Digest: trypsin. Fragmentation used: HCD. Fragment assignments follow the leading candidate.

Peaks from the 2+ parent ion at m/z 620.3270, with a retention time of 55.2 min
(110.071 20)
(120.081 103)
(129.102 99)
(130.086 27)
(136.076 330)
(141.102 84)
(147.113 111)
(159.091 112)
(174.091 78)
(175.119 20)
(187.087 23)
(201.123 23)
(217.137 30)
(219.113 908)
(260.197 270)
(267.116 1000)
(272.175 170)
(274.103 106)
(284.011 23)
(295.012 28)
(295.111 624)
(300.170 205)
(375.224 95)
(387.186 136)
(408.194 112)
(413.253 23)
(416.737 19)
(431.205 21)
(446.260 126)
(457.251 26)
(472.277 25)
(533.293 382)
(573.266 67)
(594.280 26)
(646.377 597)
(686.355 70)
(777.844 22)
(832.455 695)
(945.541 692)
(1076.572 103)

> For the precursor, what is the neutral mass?
The expression (m/z − 1.00728) × 2 evaluates to 1238.639 Da.

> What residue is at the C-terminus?
Lysine, symbol K.

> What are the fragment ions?
y1-H2O+ 129.102, y1-NH3+ 130.086, Y immonium 136.076, y1+ 147.113, W immonium 159.091, int(LS) 201.123, y2+ 260.197, a2+ 267.116, int(LW-CO) 272.175, int(SAD) 274.103, b2+ 295.111, int(LW) 300.170, y3+ 375.224, int(LSAD) 387.186, b3+ 408.194, int(LWL) 413.253, y4+ 446.260, y5+ 533.293, b4+ 594.280, y6+ 646.377, y7+ 832.455, y8+ 945.541, y9+ 1076.572

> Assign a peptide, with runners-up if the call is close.
YMLWLSADLK
Confidence: 0.99

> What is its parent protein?
Ornithine transcarbamylase, mitochondrial (OTC, P00480), residues 55 to 64.

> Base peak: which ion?
m/z: 267.116 | Ion: a2+ | Description: the first 2 residues (YM), charge 1+, minus CO

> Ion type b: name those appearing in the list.
b2, b3 and b4.